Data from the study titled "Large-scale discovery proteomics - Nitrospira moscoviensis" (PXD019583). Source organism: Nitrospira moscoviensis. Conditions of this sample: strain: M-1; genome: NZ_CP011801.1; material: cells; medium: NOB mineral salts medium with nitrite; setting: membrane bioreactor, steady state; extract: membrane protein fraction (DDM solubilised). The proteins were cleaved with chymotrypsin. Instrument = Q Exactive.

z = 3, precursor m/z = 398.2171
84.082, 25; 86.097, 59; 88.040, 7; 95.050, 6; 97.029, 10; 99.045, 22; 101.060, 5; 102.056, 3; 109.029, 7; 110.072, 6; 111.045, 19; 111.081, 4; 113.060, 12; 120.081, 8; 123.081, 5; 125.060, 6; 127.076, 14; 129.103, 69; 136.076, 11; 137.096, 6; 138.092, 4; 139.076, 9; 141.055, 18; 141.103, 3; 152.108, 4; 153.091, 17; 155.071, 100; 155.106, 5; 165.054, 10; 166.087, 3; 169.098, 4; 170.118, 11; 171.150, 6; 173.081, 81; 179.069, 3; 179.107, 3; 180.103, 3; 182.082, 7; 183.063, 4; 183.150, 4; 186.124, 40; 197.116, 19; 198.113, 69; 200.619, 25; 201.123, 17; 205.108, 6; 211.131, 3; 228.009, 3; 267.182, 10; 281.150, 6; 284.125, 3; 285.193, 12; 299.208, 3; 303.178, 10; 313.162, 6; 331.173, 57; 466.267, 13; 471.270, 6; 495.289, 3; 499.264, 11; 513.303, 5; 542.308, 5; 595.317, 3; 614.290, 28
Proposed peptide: RSSPADIGKVY - near certain
Modified residues: none; Precursor error: +3.9 ppm; Explained intensity: 27%; Backbone bonds with an ion: 6 of 10; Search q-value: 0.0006; Protein: Multidrug efflux system protein (NITMOv2_0025, A0A0K2G6J6); Location: 776-786; Organism: Nitrospira moscoviensis; Observed mass: 1191.629 Da; Order taken from the database: R1-S3, P4-A5, G8-K9
Labelled peaks: 182.082 = y1, 281.150 = y2, 466.267 = y4, 331.173 = b3, 499.264 = b5, 614.290 = b6, 313.162 = b3-H2O, 303.178 = a3, 471.270 = a5, 284.125 = internal PAD, 285.193 = internal GKV, 299.208 = internal IGK, 84.082 = imm(K-NH3), 86.097 = imm(L/I), 88.040 = imm(D), 136.076 = imm(Y)